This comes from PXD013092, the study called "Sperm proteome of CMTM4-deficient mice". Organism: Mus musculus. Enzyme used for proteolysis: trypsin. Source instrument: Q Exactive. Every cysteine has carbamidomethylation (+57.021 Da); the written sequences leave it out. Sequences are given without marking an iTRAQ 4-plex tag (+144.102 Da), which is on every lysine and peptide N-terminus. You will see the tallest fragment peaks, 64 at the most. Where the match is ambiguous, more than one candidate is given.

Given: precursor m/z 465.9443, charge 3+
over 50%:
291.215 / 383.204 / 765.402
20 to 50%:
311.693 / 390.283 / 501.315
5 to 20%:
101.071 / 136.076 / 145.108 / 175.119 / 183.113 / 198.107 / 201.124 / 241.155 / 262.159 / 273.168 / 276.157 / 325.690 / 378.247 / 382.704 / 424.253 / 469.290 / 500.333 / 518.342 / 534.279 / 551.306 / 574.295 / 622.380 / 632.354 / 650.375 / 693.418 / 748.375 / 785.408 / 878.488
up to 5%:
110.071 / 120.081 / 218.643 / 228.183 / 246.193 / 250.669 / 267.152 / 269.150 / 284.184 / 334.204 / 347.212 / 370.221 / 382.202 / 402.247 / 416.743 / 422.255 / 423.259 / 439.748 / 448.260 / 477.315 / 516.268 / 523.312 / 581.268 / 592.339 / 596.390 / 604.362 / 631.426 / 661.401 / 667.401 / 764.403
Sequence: RYSVDLQVK
P(correct): 99%
Mods: only the fixed ones | Precursor error: -1.0 ppm | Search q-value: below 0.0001 | Residues the ladder does not order: R1-S3
Peak identities: 383.204 [b(5)++], 291.215 [y(1)], 765.402 [b(5)], 390.283 [y(2)], 501.315 [y(3)-NH3], 145.108 [tag ion], 276.157 [b(3)++], 622.380 [a(4)], 136.076 [imm Y], 551.306 [b(3)], 748.375 [b(5)-NH3], 650.375 [b(4)], 534.279 [b(3)-NH3], 500.333 [y(3)-H2O], 101.071 [imm Q], 878.488 [b(6)], 325.690 [b(4)++], 518.342 [y(3)], 523.312 [a(3)], 631.426 [y(4)], 267.152 [b(3)-H2O++], 439.748 [b(6)++]